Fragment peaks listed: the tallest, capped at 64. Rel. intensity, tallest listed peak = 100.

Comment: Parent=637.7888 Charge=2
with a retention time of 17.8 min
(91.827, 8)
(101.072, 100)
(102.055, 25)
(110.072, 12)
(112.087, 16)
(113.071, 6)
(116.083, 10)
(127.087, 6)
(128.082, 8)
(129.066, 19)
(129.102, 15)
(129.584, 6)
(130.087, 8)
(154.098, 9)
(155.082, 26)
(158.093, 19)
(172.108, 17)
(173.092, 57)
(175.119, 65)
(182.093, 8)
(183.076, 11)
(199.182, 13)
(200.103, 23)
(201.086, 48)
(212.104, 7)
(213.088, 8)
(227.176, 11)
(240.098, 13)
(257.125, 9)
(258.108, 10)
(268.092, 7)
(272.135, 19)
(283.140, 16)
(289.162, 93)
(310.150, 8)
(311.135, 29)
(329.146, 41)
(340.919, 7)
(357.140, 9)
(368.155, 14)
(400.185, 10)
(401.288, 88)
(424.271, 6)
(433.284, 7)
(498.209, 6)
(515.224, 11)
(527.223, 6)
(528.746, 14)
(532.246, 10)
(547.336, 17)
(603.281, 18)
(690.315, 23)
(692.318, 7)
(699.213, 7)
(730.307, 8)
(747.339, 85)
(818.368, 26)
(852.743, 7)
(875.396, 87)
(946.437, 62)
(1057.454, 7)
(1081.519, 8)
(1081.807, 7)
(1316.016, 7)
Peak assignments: 175.119 -> y1 +R; 289.162 -> y2 +N; 532.246 -> y4 +QD; 603.281 -> y5 +A; 690.315 -> y6 +S; 747.339 -> y7 +G; 818.368 -> y8 +A; 875.396 -> y9 +G; 946.437 -> y10 +A; 201.086 -> b2 +AE; 329.146 -> b3 +Q; 400.185 -> b4 +A; 158.093 -> y1-NH3; 272.135 -> y2-NH3; 515.224 -> y4-NH3; 730.307 -> y7-NH3; 1057.454 -> y11-NH3; 528.746 -> y11-H2O^2; 183.076 -> b2-H2O; 311.135 -> b3-H2O; 173.092 -> a2; 129.066 -> int(AG); 172.108 -> int(QA-CO); 200.103 -> int(QA); 240.098 -> int(EQ-H2O); 257.125 -> int(QAG); 258.108 -> int(EQ); 101.072 -> Q immonium; 102.055 -> E immonium; 112.087 -> R-NH3 immonium
Peptide call: AEQAGAGSAQDNR (99%)
Elemental formula: C48H79N19O22
Calculated monoisotopic mass: 1273.5647 Da
Intensity explained: 71%
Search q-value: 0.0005
From protein: Small ribosomal subunit protein uS5 (rpsE, A0QSG6)
Location: 2-14

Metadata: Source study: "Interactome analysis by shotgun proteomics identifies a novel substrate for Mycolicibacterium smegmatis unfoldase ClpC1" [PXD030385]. The sample was sourced from Mycolicibacterium smegmatis MC2 155. Sample details: strain: MC2155; treatment: anti-FLAG co-immunoprecipitation. Enzyme: trypsin. Data acquired on Q Exactive.